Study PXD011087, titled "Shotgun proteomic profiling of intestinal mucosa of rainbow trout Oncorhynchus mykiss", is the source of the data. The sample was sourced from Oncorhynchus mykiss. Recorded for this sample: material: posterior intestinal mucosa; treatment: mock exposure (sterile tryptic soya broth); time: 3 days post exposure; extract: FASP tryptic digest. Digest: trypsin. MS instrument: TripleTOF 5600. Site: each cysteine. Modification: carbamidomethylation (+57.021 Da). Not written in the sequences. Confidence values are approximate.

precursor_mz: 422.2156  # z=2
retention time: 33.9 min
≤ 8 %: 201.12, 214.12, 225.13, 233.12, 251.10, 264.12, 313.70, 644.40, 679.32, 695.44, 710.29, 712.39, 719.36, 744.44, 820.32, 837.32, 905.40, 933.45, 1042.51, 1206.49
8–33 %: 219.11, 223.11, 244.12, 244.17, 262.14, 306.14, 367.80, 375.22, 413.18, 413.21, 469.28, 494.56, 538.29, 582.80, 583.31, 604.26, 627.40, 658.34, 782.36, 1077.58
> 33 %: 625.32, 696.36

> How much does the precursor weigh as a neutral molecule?
842.417 Da, from (m/z − 1.00728) × 2.

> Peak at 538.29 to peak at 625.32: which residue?
The distance between the peaks is 87.03, which fits the residue mass of serine (S), 87.03.

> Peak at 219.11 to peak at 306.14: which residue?
Gap 87.03: serine (S), residue mass 87.03.

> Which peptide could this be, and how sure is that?
1. FASYIDK (prob. 0.99)

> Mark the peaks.
262.14 = y2, 375.22 = y3, 538.29 = y4, 625.32 = y5, 696.36 = y6, 219.11 = b2, 306.14 = b3, 244.12 = y2-H2O, 679.32 = y6-NH3, 413.21 = p-H2O++

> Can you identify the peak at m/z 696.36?
The ion y6 gives the peak at m/z 696.36; it corresponds to the last 6 residues (ASYIDK), charge 1+.

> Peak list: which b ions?
b2 and b3.